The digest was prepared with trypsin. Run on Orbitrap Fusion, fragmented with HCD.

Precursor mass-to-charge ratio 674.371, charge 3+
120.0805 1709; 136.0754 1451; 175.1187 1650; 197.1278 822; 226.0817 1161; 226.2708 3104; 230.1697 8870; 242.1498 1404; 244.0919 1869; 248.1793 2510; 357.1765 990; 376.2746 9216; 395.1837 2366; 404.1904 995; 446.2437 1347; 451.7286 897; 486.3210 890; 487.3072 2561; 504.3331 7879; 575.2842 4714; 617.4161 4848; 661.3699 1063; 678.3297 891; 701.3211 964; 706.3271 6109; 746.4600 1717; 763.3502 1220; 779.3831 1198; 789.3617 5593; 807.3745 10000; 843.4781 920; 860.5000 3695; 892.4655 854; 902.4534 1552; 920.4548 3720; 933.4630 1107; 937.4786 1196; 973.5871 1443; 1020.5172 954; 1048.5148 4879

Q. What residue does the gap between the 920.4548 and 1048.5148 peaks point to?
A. A residue mass of 128.0586, that of glutamine (Q), matches the observed gap of 128.0600.

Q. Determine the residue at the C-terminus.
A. The residue is lysine (K).

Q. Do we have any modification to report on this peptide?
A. Yes, it has a TMT 6/10/11-plex tag on the N-terminus and a TMT 6/10/11-plex tag on K13.

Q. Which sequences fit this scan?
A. [TMT6plex]-SEEMTLQINELQK[TMT6plex]
Confidence: 0.99
Close rivals: -

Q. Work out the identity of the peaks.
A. {"int. NE-H2O": 226.0817, "whole tag": 230.1697, "int. LQ": 242.1498, "int. NE": 244.0919, "int. INE": 357.1765, "y1": 376.2746, "b2": 446.2437, "y2-H2O": 486.3210, "y2": 504.3331, "b3": 575.2842, "y3": 617.4161, "a4": 678.3297, "b4": 706.3271, "y4": 746.4600, "a5": 779.3831, "b5-H2O": 789.3617, "b5": 807.3745, "y5-NH3": 843.4781, "y5": 860.5000, "a6": 892.4655, "b6-H2O": 902.4534, "b6": 920.4548, "y6": 973.5871, "a7": 1020.5172, "b7": 1048.5148}

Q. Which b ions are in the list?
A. b2, b3, b4, b5, b6 and b7.

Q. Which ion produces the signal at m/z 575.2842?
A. Assignment for m/z 575.2842: b3, i.e. the first 3 residues (SEE), charge 1+.

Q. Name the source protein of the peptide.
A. A-kinase anchor protein 9 (AKAP9, Q99996), residues 714 to 726.